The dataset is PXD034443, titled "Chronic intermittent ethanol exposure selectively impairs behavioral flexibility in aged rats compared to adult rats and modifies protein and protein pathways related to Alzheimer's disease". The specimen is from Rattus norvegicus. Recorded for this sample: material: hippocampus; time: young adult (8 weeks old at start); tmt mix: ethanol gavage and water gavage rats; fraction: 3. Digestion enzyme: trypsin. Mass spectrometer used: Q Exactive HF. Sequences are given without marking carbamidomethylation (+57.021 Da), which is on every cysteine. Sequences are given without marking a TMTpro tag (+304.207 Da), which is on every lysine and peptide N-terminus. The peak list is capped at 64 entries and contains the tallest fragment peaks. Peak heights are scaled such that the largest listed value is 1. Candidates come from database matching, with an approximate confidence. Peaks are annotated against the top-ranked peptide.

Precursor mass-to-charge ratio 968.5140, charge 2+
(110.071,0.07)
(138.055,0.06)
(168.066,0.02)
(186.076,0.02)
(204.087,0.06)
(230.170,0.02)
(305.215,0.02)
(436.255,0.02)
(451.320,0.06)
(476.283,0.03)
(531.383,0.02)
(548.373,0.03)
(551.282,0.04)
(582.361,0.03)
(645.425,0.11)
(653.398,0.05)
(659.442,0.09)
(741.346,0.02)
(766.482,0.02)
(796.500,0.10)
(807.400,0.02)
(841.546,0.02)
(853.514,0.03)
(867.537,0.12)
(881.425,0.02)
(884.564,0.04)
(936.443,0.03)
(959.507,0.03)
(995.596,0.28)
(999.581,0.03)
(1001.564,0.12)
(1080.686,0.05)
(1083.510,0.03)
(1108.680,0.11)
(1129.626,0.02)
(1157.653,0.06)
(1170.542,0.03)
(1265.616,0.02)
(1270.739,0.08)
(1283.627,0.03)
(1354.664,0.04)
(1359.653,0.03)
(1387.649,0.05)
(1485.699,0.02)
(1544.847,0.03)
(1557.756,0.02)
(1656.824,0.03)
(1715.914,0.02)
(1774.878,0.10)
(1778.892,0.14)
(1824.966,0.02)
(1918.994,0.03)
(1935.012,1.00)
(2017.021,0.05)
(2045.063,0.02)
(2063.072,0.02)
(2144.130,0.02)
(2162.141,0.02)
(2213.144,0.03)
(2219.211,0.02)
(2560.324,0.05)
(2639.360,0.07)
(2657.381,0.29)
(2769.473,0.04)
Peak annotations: 451.32 -> y1, 582.36 -> y2, 653.40 -> y3, 766.48 -> y4, 853.51 -> y5, 1129.63 -> y7, 436.26 -> b1, 551.28 -> b2, 807.40 -> b4, 936.44 -> b5, 1083.51 -> b6, 1170.54 -> b7, 1283.63 -> b8, 1354.66 -> b9, 1485.70 -> b10, 1265.62 -> b8-H2O, 959.51 -> prec-H2O^2, 305.22 -> cleaved tag
Ranking: {"MDQQEFSIAMK": "90%"}
Mass error: +2.2 ppm
Explained intensity: 13%
Backbone bonds with an ion: 9 of 10
Stretches of unproven order: none